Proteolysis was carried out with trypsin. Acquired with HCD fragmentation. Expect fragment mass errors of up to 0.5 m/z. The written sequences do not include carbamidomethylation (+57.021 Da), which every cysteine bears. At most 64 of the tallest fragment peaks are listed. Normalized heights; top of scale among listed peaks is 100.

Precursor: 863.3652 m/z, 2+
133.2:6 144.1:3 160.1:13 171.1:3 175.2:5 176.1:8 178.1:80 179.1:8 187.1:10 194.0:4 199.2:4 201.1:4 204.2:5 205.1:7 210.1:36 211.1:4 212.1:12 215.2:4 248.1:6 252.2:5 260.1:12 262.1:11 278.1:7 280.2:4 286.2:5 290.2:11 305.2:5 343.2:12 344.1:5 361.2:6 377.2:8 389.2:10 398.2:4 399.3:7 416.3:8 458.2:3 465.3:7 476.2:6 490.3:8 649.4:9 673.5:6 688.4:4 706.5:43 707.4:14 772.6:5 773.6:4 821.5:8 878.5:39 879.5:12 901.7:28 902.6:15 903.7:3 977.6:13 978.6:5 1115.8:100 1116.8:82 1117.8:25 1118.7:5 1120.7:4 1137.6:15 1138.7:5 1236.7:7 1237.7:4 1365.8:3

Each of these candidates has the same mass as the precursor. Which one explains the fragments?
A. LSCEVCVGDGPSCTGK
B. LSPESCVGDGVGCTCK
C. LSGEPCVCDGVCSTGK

A
Count the b and y ions that match: 14 for A, 2 for B and 4 for C.

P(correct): 99%
Fragment assignments: 706.5 = y7; 878.5 = y9; 1137.6 = y11; 707.4 = y7 isotope; 977.6 = y10; 343.2 = b3-H2O; 879.5 = y9 isotope; 649.4 = y6; 821.5 = y8; 490.3 = b4; 465.3 = y4; 1236.7 = y12; 361.2 = b3; 305.2 = y3; 978.6 = y10 isotope; 1138.7 = y11 isotope; 204.2 = y2; 201.1 = b2; 1237.7 = y12 isotope; 1120.7 = y11-NH3; 688.4 = y7-H2O; 1365.8 = y13